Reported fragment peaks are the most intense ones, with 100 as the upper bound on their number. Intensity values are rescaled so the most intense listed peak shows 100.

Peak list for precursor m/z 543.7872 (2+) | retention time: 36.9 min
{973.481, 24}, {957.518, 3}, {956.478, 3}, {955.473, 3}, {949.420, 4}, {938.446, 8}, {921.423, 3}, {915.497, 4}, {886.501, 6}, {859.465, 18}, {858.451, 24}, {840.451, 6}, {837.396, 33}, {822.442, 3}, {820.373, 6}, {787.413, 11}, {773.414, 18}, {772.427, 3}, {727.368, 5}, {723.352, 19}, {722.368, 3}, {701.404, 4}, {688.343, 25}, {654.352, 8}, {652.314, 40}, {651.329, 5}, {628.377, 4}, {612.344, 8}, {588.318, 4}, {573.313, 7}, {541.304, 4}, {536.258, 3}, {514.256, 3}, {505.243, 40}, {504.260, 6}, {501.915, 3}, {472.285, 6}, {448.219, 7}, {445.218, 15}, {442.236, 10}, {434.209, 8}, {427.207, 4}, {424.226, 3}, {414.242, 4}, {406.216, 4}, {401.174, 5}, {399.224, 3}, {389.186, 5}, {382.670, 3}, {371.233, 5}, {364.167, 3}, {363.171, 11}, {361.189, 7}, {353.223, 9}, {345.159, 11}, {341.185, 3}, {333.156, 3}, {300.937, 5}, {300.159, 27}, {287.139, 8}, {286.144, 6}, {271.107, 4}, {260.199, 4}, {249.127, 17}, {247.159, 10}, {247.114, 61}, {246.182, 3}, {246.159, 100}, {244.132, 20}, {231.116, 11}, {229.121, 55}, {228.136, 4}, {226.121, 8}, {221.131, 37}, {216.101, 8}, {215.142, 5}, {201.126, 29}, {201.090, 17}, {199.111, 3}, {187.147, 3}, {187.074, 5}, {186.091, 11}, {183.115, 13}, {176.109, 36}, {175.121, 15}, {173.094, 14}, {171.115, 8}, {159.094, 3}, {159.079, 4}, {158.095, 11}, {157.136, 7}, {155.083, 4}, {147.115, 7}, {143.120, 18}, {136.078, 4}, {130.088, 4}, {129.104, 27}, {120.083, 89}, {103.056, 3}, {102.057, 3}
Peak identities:
247.114	y2
445.218	y4
573.313	y5
688.343	y6
787.413	y7
858.451	y8
973.481	y9
229.121	b2
300.159	b3
399.224	b4
514.256	b5
840.451	b8
427.207	y4-H2O
955.473	y9-H2O
822.442	b8-H2O
201.126	a2
371.233	a4
286.144	int DAV
341.185	int DKP
401.174	int DAVD
414.242	int AVDK
442.236	int DKPT
956.478	y9-H2O isotope
Putative peptide: IDAVDKPTPM (99%)
Formula: C47H79N11O16S
Calculated monoisotopic mass: 1085.5427 Da
Precursor mass error: +15.8 ppm
Intensity explained: 27%
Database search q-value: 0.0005
Neutral mass: 1085.560 Da
Cleavage: one end was not made by the enzyme

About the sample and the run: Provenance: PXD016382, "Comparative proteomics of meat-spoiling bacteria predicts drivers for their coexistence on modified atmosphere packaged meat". Digestion: trypsin. MS2 spectra: HCD, acquired on Q Exactive HF-X.